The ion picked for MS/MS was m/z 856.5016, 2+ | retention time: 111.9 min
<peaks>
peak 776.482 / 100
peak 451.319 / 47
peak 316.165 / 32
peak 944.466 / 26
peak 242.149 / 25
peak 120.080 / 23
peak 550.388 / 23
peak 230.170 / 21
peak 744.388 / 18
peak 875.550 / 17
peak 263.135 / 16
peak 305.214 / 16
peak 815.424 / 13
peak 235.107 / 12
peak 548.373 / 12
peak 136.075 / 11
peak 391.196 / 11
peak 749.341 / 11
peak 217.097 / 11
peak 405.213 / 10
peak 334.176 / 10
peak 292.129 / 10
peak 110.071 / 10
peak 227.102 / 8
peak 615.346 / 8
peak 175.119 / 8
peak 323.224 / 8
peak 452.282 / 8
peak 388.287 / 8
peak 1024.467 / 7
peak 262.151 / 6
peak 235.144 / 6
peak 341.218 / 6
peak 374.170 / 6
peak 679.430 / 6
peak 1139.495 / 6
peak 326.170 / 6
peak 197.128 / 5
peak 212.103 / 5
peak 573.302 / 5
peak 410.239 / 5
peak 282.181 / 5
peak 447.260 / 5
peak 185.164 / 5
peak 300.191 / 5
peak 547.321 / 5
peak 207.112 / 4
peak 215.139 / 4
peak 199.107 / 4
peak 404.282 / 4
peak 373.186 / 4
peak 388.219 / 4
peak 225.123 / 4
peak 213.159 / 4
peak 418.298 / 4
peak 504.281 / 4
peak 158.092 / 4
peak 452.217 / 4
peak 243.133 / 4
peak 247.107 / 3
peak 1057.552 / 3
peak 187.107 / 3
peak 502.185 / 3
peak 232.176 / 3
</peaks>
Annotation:
- 776.482: y4
- 451.319: y1
- 316.165: b3-H2O
- 242.149: internal-LQ
- 120.080: immonium F
- 550.388: y2
- 875.550: y5
- 305.214: tag ion
- 235.107: b2
- 136.075: immonium Y
- 391.196: internal-QYV
- 217.097: b2-H2O
- 405.213: internal-LQY
- 334.176: b3
- 292.129: internal-QY
- 227.102: internal-PE
- 341.218: internal-VLQ
- 679.430: y3
- 326.170: internal-VPE
- 197.128: internal-VP
- 282.181: internal-SVL-H2O
- 447.260: b4
- 185.164: internal-VL-CO
- 300.191: internal-SVL
- 207.112: a2
- 199.107: internal-PE-CO
- 213.159: internal-VL
- 504.281: internal-VLQY
- 187.107: internal-SV
Putative IDs:
1. FSVLQYVVPEVK(tmtpro)	99%
Modifications: a TMTpro tag on K12
Theoretical neutral mass: 1710.9881 Da
Error: +0.3 ppm
Explained intensity: 62%
Bond coverage: 8 of 11
Observed mass: 1710.989 Da
Stretches of unproven order: F1-S2, Q5-V7

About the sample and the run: The sample originates from Mus musculus. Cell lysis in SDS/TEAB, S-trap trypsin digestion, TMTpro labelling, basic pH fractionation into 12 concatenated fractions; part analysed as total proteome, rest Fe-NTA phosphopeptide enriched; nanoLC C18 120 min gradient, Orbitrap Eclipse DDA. Sample conditions: material: chondrocytes; extract: total protein (unenriched); fraction: 01. Protein digestion was performed with trypsin.